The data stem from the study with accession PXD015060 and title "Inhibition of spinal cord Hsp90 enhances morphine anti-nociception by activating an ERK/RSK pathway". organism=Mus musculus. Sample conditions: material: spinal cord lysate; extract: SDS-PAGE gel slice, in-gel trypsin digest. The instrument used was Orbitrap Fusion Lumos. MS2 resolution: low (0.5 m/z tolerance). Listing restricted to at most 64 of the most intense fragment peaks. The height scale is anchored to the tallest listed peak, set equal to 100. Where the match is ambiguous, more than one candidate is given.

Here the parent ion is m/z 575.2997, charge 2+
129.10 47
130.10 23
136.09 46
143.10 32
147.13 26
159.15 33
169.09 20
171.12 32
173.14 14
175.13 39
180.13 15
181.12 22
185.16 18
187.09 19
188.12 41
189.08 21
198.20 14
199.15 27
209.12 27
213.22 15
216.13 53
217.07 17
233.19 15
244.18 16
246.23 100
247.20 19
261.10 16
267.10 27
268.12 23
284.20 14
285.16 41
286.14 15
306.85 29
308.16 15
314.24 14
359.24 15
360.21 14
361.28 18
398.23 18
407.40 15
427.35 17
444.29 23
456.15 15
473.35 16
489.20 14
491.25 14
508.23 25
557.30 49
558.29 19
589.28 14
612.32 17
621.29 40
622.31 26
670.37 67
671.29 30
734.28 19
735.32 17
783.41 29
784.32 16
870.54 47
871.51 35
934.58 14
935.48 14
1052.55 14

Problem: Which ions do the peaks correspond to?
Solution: 175.13 -> y1 +R | 246.23 -> y2 +A | 361.28 -> y3 +D | 508.23 -> y4 +M(ox) | 621.29 -> y5 +I | 734.28 -> y6 +I | 934.58 -> y8 +SL | 216.13 -> b2 +NT | 491.25 -> y4-NH3 | 198.20 -> b2-H2O | 199.15 -> b2-NH3 | 285.16 -> b3-H2O | 398.23 -> b4-H2O | 188.12 -> a2

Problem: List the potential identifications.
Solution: {"NTSLIIM(ox)DAR": "very high, 99%"}

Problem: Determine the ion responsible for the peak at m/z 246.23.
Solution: m/z 246.23 is y2: the last 2 residues (AR), charge 1+.

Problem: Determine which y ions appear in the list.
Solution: y1, y2, y3, y4, y5, y6 and y8.

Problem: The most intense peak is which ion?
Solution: m/z 246.23 is y2: the last 2 residues (AR), charge 1+.